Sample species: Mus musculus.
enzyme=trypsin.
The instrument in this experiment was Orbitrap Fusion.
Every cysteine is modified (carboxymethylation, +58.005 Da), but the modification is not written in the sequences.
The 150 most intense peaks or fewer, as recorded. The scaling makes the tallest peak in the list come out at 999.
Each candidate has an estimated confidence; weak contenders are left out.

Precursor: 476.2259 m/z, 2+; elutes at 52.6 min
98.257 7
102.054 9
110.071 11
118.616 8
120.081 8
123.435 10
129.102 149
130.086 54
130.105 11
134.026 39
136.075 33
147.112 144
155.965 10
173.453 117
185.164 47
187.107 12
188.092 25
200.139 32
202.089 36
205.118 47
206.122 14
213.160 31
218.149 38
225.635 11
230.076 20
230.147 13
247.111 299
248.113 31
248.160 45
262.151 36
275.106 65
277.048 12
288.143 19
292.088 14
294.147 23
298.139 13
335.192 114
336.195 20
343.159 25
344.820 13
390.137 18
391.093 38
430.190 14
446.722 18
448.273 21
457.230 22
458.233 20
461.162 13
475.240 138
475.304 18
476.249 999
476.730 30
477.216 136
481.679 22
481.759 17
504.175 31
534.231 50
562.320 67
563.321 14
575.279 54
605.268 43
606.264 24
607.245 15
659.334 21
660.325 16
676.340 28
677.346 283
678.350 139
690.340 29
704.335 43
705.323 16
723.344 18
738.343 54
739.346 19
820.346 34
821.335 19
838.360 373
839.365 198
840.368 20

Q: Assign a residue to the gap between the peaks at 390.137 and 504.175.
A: The two peaks differ by 114.038; this matches asparagine (N), residue mass 114.043.

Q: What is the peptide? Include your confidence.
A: LCDNLSTK (confident, 99%)

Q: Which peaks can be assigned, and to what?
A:
838.360  y7
247.111  a2
677.346  y6
839.365  y7 isotope
129.102  y1-18
147.112  y1
678.350  y6 isotope
335.192  y3
562.320  y5
275.106  b2
130.086  y1-17
248.160  y2
391.093  internal CDN
820.346  y7-18
248.113  a2 isotope
504.175  b4
343.159  internal DNL
448.273  y4
659.334  y6-18
336.195  y3 isotope
840.368  y7 2nd isotope
230.076  internal DN
821.335  y7-17
390.137  b3
660.325  y6-17
563.321  y5 isotope
430.190  internal DNLS
230.147  y2-18
277.048  internal CD
130.105  y1-18 isotope

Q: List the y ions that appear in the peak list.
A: y1, y2, y3, y4, y5, y6 and y7.

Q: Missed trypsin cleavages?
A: None.

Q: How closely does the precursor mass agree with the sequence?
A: The error is -0.7 ppm, given a calculated m/z of 476.2262.